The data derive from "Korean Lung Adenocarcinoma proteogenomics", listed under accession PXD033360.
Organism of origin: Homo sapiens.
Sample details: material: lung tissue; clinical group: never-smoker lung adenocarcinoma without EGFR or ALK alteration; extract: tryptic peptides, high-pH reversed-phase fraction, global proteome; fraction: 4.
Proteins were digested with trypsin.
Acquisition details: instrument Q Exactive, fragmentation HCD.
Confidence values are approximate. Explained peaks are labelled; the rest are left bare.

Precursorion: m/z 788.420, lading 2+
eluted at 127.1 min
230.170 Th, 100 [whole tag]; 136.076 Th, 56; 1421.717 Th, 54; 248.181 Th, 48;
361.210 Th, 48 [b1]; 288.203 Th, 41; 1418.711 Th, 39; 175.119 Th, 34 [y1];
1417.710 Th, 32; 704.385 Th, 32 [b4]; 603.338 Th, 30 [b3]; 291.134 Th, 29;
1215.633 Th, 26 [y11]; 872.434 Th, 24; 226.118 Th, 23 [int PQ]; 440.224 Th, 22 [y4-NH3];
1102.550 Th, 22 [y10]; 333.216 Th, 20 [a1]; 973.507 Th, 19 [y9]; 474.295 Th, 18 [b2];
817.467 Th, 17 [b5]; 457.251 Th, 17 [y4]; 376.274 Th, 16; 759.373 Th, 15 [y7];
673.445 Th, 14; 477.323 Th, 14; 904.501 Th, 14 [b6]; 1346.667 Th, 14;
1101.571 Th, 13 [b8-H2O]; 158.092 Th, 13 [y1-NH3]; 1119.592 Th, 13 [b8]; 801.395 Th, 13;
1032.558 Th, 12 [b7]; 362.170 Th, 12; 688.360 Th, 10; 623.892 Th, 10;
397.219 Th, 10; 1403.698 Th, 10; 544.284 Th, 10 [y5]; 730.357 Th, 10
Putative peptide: [TMT6plex]-MLETLSQSPQGR
How sure: 0.99
Alternative assignments: n/a
Molecular formula: C63[13C]4H115N18[15N]O22S
Theoretical neutral mass: 1574.8289 Da
Matched intensity: 53%
Bond coverage: 9 of 11
Protein match: Poly(rC)-binding protein 1 (PCBP1, Q15365)
Residues: 166-177
Neutral mass: 1574.825 Da